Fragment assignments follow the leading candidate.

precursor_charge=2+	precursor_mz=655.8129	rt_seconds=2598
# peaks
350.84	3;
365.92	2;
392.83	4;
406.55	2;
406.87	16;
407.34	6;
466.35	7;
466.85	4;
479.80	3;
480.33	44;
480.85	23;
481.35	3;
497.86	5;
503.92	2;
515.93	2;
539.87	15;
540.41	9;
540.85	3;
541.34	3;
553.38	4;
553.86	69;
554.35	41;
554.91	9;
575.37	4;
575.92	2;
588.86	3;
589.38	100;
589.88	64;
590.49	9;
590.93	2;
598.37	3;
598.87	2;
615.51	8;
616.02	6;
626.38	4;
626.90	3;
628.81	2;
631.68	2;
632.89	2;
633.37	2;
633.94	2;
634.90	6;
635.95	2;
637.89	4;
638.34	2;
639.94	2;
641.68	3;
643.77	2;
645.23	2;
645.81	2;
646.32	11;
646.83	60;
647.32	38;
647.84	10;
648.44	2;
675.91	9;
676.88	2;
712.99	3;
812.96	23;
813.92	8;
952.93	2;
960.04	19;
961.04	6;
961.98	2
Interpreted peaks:
  350.84 y(3) +FAN
  634.90 y(5) +HF
  515.93 b(3) +(+229.16)-QGT
  675.91 b(4) +C(+57.02)
  812.96 b(5) +H
  406.87 b(5)^2
  960.04 b(6) +F
  480.33 b(6)^2
  553.86 b(7)^2 +F
  589.38 b(8)^2 +A
  646.83 precursor-H2O^2
  647.32 precursor-NH3^2
  635.95 y(5) M+1
  676.88 b(4) M+1
  813.92 b(5) M+1
  961.04 b(6) M+1
Candidate: (+229.16)-QGTC(+57.02)HFFAN - probable
Molecular formula: C55[13C]4H84N15[15N]O16S
Theoretical neutral mass: 1309.6076 Da
Backbone bonds with an ion: 6 of 8
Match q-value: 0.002
Taxon: Homo sapiens
Measured neutral mass: 1309.611 Da
Specificity: one end was not made by the enzyme
Stretches of unproven order: Q1-T3

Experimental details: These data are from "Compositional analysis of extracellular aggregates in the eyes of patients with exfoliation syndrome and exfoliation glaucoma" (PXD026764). The sample was taken from Homo sapiens. Lens capsule and aqueous humor from cataract surgery patients with exfoliation syndrome or exfoliation glaucoma were compared with cataract controls using TMT proteomics. The aim was to define the composition of exfoliation material and find biomarkers. Conditions of this sample: material: lens capsule; fraction: 23% acetonitrile elution step. Cleaved with trypsin. Instrument = Orbitrap Fusion; fragmentation = CID. MS2 resolution: low (0.5 m/z tolerance).